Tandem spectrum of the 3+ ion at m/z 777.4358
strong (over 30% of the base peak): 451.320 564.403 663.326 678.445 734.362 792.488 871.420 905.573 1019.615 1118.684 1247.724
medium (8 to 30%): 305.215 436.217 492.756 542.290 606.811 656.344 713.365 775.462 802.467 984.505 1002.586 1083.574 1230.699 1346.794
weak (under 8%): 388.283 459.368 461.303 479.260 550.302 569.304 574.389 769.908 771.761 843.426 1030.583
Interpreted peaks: 451.320: y1, 564.403: y2, 678.445: y3, 792.488: y4, 905.573: y5, 1019.615: y6, 1118.684: y7, 1247.724: y8, 1346.794: y9, 663.326: b3, 734.362: b4, 871.420: b5, 436.217: b5^2, 984.505: b6, 492.756: b6^2, 1083.574: b7, 542.290: b7^2, 606.811: b8^2, 656.344: b9^2, 713.365: b10^2, 769.908: b11^2, 775.462: y4-17, 1002.586: y6-17, 1230.699: y8-17, 843.426: a5, 771.761: p-17^3, 479.260: internal HLVE, 305.215: cleaved tag
Assignment: (+304.21)-ENDAHLVEVNLNNIK(+304.21) 99%
PTMs: a TMTpro tag on the N-terminus and a TMTpro tag on K15
Formula: C89[13C]14H170N24[15N]4O32
Calculated monoisotopic mass: 2329.2887 Da
Precursor mass error: -1.3 ppm
Backbone bonds with an ion: 12 of 14
From protein: Tropomodulin-3 (TMOD3, Q9NYL9)
Residues: 195-209

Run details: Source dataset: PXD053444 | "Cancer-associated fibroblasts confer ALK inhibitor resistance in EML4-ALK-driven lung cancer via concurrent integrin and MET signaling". Organism: Homo sapiens. Recorded for this sample: run type: fraction series; extract: whole proteome (no phospho-enrichment); tmt channels: vehicle (DMSO) or ALK inhibitor (AL1), monoculture or coculture with fibroblasts, 4 replicates each; fraction: 11. The digestion used trypsin. The instrument in this experiment was Q Exactive.